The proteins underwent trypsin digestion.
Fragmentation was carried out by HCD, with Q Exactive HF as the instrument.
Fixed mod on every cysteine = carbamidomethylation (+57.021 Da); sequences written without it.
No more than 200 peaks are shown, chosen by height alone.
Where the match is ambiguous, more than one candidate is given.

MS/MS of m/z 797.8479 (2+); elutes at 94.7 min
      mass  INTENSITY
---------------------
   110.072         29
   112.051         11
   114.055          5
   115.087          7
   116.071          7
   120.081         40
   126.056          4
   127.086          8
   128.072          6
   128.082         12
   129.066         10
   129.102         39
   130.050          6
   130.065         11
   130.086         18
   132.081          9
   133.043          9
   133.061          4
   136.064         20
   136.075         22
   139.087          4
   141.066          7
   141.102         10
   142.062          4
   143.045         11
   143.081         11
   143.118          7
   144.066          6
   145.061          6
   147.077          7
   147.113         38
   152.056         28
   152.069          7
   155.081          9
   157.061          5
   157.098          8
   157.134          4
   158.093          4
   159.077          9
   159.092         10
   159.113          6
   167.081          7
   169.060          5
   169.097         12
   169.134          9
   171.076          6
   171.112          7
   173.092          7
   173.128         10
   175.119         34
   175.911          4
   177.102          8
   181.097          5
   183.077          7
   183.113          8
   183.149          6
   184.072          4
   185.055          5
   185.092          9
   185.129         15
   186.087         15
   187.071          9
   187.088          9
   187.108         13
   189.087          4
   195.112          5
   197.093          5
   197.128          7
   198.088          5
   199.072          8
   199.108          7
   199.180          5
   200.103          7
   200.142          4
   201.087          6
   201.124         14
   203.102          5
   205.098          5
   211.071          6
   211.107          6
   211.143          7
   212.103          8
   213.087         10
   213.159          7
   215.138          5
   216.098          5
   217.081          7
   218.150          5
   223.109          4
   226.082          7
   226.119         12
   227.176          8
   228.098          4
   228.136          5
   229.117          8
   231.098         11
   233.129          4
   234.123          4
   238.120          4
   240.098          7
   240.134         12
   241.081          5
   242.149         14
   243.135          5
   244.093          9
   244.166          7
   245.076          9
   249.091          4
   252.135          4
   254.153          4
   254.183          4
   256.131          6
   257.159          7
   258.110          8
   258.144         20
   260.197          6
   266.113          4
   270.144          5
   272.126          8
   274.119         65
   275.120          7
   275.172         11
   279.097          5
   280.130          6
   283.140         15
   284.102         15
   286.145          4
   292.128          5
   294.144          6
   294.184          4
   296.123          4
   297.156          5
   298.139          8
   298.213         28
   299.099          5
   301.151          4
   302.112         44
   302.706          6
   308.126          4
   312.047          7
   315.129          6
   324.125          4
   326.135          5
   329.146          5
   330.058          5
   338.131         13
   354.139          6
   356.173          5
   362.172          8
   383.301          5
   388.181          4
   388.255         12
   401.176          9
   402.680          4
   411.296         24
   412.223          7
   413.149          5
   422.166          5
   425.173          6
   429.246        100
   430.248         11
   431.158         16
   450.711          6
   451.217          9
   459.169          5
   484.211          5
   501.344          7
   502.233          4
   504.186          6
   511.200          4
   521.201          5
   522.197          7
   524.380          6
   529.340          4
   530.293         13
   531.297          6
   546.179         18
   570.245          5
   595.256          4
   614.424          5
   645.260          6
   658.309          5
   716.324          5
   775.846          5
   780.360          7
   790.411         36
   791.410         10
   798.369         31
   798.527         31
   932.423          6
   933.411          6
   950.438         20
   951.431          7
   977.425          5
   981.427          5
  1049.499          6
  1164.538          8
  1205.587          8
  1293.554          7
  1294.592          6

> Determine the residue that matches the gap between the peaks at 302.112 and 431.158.
The interval measures 129.046 and matches glutamate (E), residue mass 129.043.

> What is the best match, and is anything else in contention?
DWEDVCPYTPGQK
Estimated confidence: 99%

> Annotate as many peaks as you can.
147.113 = y1+; 275.172 = y2+; 429.246 = y4+; 530.293 = y5+; 790.411 = y7+; 950.438 = y8+; 1049.499 = y9+; 1164.538 = y10+; 302.112 = b2+; 431.158 = b3+; 546.179 = b4+; 645.260 = b5+; 129.102 = y1-H2O+; 130.086 = y1-NH3+; 257.159 = y2-H2O+; 258.144 = y2-NH3+; 412.223 = y4-NH3+; 932.423 = y8-H2O+; 933.411 = y8-NH3+; 284.102 = b2-H2O+; 413.149 = b3-H2O+; 274.119 = a2+; 238.120 = internal TPG-H2O; 256.131 = internal TPG; 283.140 = internal PGQ; 362.172 = internal PYT; 133.043 = immonium C(cam); 136.075 = immonium Y; 159.092 = immonium W; 275.120 = a2+ M+1; 430.248 = y4+ M+1; 531.297 = y5+ M+1; 791.410 = y7+ M+1

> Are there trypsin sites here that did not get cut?
Count: 0.

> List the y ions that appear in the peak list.
y1, y2, y4, y5, y7, y8, y9 and y10.